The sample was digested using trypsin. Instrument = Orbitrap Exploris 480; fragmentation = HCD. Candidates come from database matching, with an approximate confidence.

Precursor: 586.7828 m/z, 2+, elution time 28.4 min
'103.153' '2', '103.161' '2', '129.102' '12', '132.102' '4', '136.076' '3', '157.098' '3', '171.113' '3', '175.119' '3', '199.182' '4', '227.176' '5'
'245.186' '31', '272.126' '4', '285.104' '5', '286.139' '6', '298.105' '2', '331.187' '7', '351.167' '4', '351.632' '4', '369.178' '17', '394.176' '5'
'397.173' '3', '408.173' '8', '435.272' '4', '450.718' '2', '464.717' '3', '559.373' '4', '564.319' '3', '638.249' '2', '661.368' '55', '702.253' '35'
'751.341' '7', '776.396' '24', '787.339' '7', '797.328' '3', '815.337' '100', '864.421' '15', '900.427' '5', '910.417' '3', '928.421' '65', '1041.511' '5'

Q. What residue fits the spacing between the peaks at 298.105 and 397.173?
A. Taking the difference yields 99.068, in agreement with valine (V), residue mass 99.068.

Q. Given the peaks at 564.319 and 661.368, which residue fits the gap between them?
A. Observed 97.049, residue mass 97.053, matched to proline (P).

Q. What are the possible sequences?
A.
1. [-17.0265]-QEGVDPEFIR (confidence 99%)

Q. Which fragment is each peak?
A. 175.119 = y1; 272.126 = internal-GVD; 286.139 = internal-EGV; 298.105 = b3; 331.187 = y5 2+; 369.178 = a4; 397.173 = b4; 435.272 = y3; 564.319 = y4; 661.368 = y5; 776.396 = y6

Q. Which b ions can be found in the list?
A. b3 and b4.

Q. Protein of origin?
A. Phosphomethylpyrimidine synthase (SAMN02745218_00835, A0A1M4WHW3, Desulfofundulus australicus), residues 22 to 31 (not unique: other genes encoding it, 1).

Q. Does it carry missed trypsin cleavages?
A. No, none.

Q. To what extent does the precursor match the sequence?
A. The theoretical value, m/z 586.7828, yields a relative error of +0.1 ppm.